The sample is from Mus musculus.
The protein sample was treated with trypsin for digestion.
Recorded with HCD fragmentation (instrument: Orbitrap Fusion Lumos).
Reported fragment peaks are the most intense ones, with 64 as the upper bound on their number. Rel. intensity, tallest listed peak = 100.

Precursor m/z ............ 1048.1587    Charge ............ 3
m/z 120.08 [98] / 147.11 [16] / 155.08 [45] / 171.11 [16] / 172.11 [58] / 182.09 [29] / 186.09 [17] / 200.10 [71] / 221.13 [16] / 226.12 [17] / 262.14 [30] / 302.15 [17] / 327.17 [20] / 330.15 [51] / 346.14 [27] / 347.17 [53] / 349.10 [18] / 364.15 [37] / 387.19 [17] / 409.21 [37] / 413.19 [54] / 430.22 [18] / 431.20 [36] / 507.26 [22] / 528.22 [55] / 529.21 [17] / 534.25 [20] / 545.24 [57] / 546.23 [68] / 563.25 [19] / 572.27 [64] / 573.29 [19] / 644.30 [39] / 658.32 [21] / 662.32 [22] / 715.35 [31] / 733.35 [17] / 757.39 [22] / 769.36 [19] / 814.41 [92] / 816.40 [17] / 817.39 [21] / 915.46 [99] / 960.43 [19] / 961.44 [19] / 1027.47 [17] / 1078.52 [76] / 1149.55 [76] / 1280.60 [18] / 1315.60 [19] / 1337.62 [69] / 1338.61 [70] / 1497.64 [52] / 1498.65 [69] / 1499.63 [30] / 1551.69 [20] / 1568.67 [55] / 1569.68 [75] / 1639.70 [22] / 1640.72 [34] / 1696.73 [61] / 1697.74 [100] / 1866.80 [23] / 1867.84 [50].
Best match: QAFTDVATGSLGQGLGAAC[Carbamidomethyl]GMAYTGK[Carbamidomethyl]YFDK
Estimated confidence: 90%
Runners-up: none
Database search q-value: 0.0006 | Organism: Mus musculus | Precursor neutral mass: 3141.454 Da
Annotated peaks:
m/z 120.08 [98] imm. F / 147.11 [16] y1 / 155.08 [45] none / 171.11 [16] int. VA / 172.11 [58] a2 / 182.09 [29] b2-18 / 186.09 [17] int. GQ / 200.10 [71] b2 / 221.13 [16] none / 226.12 [17] none / 262.14 [30] y2 / 302.15 [17] none / 327.17 [20] none / 330.15 [51] b3-17 / 346.14 [27] int. FTD-18 / 347.17 [53] b3 / 349.10 [18] int. C[Carbamidomethyl]GM / 364.15 [37] int. FTD / 387.19 [17] int. TDVA / 409.21 [37] y3 / 413.19 [54] none / 430.22 [18] none / 431.20 [36] b4-17 / 507.26 [22] none / 528.22 [55] none / 529.21 [17] none / 534.25 [20] none / 545.24 [57] b5-18 / 546.23 [68] none / 563.25 [19] b5 / 572.27 [64] y4 / 573.29 [19] none / 644.30 [39] b6-18 / 658.32 [21] none / 662.32 [22] b6 / 715.35 [31] b7-18 / 733.35 [17] b7 / 757.39 [22] y5 / 769.36 [19] none / 814.41 [92] y6 / 816.40 [17] none / 817.39 [21] none / 915.46 [99] y7 / 960.43 [19] b10-18 / 961.44 [19] b10-17 / 1027.47 [17] none / 1078.52 [76] y8 / 1149.55 [76] y9 / 1280.60 [18] y10 / 1315.60 [19] none / 1337.62 [69] y11 / 1338.61 [70] y11 M+1 / 1497.64 [52] y12 / 1498.65 [69] y12 M+1 / 1499.63 [30] none / 1551.69 [20] none / 1568.67 [55] y13 / 1569.68 [75] y13 M+1 / 1639.70 [22] none / 1640.72 [34] none / 1696.73 [61] y15 / 1697.74 [100] y15 M+1 / 1866.80 [23] none / 1867.84 [50] none.